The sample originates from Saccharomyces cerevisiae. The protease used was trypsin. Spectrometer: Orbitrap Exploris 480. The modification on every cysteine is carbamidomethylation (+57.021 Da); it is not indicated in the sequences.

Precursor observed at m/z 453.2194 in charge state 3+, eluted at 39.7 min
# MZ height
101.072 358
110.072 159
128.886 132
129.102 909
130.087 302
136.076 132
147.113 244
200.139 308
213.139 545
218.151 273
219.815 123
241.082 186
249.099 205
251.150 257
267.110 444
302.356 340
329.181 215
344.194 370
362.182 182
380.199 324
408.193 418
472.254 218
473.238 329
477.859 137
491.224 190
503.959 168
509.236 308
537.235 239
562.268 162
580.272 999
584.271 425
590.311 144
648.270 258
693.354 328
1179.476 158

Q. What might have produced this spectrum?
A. EHLEALQEGGM[Oxidation]K 99%

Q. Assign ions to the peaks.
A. y1 (147.113) | y4 (408.193) | y5 (537.235) | b2 (267.110) | b3 (380.199) | b4 (509.236) | b5 (580.272) | b6 (693.354) | y1-H2O (129.102) | y1-NH3 (130.087) | y4-CH4SO (344.194) | y5-CH4SO (473.238) | y6-NH3 (648.270) | b2-H2O (249.099) | b3-H2O (362.182) | b4-H2O (491.224) | b5-H2O (562.268) | internal HL (251.150) | Q immonium (101.072) | H immonium (110.072)

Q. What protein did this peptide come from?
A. Nucleus-vacuole junction protein 2 (NVJ2, Q06833), residues 534 to 545.

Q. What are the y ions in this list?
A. y1, y4 and y5.